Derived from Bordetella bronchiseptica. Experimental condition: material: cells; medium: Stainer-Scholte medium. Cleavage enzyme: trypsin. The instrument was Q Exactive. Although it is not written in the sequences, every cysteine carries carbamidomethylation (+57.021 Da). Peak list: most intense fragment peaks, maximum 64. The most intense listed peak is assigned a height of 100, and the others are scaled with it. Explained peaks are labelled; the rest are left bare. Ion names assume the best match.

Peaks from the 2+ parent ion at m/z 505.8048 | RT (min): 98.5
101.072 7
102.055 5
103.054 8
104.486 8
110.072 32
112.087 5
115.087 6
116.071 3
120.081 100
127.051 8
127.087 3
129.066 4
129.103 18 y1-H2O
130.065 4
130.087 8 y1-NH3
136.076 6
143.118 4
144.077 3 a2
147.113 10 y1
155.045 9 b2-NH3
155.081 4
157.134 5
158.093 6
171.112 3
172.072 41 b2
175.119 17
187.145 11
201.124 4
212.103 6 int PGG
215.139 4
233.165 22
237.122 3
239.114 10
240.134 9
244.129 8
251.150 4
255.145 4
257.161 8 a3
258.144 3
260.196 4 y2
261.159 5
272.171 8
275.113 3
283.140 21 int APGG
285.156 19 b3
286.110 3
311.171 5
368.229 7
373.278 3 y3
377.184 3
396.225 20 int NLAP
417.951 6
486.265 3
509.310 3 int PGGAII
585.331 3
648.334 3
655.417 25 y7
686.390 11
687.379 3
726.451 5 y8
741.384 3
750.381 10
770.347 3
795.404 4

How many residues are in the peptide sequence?
Residues: 11.

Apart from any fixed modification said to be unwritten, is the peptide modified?
No, there is none to report.

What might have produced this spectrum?
#1 GNLAPGGAIIK [high, 99%]